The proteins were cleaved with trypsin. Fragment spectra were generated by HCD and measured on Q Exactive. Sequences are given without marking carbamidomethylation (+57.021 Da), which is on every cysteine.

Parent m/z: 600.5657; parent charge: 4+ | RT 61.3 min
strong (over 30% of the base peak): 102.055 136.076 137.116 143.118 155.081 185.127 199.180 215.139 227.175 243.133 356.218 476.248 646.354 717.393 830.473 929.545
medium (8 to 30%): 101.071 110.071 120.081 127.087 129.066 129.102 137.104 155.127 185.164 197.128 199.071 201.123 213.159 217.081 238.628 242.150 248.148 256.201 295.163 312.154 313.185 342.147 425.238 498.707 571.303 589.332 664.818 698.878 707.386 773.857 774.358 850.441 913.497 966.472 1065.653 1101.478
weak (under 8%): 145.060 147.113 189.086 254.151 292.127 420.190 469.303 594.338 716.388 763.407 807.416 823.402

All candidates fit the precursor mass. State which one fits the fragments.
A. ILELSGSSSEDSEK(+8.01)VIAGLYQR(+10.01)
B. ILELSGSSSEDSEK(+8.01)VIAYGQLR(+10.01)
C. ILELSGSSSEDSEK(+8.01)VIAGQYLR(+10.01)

Answer: A
The b and y ions that match come to 16 for A, 13 for B and 13 for C.

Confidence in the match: 0.99
Peak assignments:
101.071: Q immonium
102.055: E immonium
129.066: AG internal
136.076: Y immonium
145.060: SG internal
185.127: y1
185.164: VI-CO internal
189.086: SE-CO internal
199.071: SE-H2O internal
199.180: a2
201.123: LS internal
213.159: VI internal
215.139: LE-CO internal
217.081: SE internal
227.175: b2
238.628: y3 2+
242.150: IAG internal
243.133: LE internal
292.127: YQ internal
313.185: y2
356.218: b3
469.303: b4
476.248: y3
589.332: y4
646.354: y5
698.878: y12 2+
717.393: y6
763.407: y13 2+
830.473: y7
850.441: y15 2+
929.545: y8
1065.653: y9